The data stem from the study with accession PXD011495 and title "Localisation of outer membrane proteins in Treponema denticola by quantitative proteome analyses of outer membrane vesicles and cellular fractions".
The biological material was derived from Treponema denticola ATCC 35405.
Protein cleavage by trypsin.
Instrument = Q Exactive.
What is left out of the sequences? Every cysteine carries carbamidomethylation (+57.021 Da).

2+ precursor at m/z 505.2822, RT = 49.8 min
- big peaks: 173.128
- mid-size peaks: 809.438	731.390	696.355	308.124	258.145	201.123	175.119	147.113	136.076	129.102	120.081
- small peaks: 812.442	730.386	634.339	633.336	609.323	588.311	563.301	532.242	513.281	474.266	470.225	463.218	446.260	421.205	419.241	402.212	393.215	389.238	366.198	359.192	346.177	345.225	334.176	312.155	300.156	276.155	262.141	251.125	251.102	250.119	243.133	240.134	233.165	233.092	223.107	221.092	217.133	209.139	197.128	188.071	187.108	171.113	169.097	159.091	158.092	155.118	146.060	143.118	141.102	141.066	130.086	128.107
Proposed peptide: TVLSYGLEK
How sure: 99%
Modifications: none
Elemental formula: C46H76N10O15
Share of listed intensity explained: 64%
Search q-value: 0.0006
Species: Treponema denticola
Observed mass: 1008.550 Da
Stretches of unproven order: T1-V2
Assignments:
m/z 147.113: y1 +K
m/z 276.155: y2 +E
m/z 389.238: y3 +L
m/z 446.260: y4 +G
m/z 609.323: y5 +Y
m/z 696.355: y6 +S
m/z 809.438: y7 +L
m/z 201.123: b2 +TV
m/z 129.102: y1-H2O
m/z 130.086: y1-NH3
m/z 258.145: y2-H2O
m/z 173.128: a2
m/z 143.118: GL-CO internal
m/z 171.113: GL internal
m/z 221.092: YG internal
m/z 223.107: SY-CO internal
m/z 233.092: SY-H2O internal
m/z 243.133: LE internal
m/z 251.102: SY internal
m/z 300.156: GLE internal
m/z 308.124: SYG internal
m/z 334.176: YGL internal
m/z 421.205: LSYG internal
m/z 463.218: YGLE internal
m/z 136.076: imm. Y